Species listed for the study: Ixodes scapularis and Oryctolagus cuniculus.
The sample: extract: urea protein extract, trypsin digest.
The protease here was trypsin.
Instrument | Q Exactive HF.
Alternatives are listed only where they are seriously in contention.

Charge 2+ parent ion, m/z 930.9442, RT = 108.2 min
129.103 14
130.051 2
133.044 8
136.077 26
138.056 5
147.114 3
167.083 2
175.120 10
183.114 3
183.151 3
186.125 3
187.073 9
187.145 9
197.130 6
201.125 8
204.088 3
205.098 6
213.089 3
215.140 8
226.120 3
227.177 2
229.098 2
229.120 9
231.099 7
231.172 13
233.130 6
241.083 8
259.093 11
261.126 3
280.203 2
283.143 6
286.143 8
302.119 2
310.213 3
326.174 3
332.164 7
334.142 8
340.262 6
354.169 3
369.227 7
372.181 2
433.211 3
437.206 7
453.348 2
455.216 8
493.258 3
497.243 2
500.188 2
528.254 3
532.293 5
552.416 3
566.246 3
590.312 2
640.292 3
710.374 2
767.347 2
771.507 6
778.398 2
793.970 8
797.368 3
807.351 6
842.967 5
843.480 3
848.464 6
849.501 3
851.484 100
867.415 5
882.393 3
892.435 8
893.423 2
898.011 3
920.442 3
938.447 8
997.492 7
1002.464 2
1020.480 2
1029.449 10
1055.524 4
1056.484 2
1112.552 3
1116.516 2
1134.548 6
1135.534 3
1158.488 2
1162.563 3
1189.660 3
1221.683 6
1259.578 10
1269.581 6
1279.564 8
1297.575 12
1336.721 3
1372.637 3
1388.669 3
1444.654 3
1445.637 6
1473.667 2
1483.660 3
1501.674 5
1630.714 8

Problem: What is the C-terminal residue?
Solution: The residue is leucine or isoleucine (L/I).

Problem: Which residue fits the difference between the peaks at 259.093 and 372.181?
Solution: Here the gap is 113.088, a match for leucine or isoleucine (L/I) with its residue mass of 113.084.

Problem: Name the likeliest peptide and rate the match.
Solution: EELTEFDRNYFGEVL
Certainty: very high

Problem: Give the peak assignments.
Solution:
- y2, 231.17
- y9, 1112.55
- y11, 1388.67
- b2, 259.09
- b3, 372.18
- b8, 1020.48
- b10, 1297.58
- b11, 1444.65
- b12, 1501.67
- b13, 1630.71
- b2-H2O, 241.08
- b3-H2O, 354.17
- b4-H2O, 455.22
- b8-H2O, 1002.46
- b9-H2O, 1116.52
- b10-H2O, 1279.56
- b10-H2O^2+, 640.29
- b12-H2O, 1483.66
- b13-NH3^2+, 807.35
- a2, 231.10
- a10, 1269.58
- internal GEV, 286.14
- internal FGE, 334.14
- internal FGEV, 433.21
- imm. Y, 136.08